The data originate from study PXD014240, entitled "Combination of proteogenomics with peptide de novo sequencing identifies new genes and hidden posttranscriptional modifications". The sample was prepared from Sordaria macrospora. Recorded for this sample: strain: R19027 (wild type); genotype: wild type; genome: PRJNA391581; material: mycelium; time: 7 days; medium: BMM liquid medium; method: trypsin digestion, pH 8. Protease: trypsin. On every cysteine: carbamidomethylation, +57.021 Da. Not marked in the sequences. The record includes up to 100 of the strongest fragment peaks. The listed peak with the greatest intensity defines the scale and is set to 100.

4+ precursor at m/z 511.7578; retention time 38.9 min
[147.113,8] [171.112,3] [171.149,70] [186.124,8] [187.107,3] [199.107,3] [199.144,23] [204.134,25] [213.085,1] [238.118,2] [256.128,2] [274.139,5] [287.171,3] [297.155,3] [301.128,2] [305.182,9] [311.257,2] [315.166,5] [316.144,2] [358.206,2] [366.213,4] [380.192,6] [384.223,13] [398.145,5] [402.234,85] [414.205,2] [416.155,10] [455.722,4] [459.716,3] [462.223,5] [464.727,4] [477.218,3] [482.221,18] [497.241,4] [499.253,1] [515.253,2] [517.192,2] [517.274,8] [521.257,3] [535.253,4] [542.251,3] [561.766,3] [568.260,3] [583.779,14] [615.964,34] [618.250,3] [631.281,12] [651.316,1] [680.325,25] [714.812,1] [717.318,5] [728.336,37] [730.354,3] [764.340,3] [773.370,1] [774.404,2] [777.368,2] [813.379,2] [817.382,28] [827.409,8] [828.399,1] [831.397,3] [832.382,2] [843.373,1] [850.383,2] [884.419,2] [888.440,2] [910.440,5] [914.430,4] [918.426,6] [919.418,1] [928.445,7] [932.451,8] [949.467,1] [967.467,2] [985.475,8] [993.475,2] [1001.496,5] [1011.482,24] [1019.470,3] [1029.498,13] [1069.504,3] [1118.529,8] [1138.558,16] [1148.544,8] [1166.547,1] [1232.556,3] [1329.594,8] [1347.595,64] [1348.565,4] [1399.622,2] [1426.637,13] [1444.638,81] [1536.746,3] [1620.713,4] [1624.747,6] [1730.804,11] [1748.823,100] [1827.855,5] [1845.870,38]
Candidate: VVPPDRFDVTTHYDPTGK (0.99)
Modifications: none | Theoretical neutral mass: 2043.0062 Da | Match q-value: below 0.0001 | Measured neutral mass: 2043.002 Da | Stretches of unproven order: P4-D5, R6-V9, Y13-D14
Peaks accounted for: y1 at 147.113 | internal-PT-CO at 171.112 | a2 at 171.149 | y2-H2O at 186.124 | y2-NH3 at 187.107 | internal-PT at 199.107 | b2 at 199.144 | y2 at 204.134 | internal-PD at 213.085 | internal-PTG-H2O at 238.118 | internal-PTG at 256.128 | y3-H2O at 287.171 | internal-HY at 301.128 | y3 at 305.182 | y4-H2O at 384.223 | y4 at 402.234 | internal-HYD at 416.155 | y8^2 at 459.716 | y16^4 at 462.223 | y5-H2O at 499.253 | y16^3 at 615.964 | internal-PDRFD at 631.281 | y6 at 680.325 | internal-PPDRFD at 728.336 | internal-PDRFDV at 730.354 | b14-NH3^2 at 813.379 | y7 at 817.382 | y16-H2O^2 at 914.430 | y8 at 918.426 | b17^2 at 949.467 | y9 at 1019.470 | y13 at 1536.746 | y15-H2O at 1730.804 | y15 at 1748.823 | y16-H2O at 1827.855 | y16 at 1845.870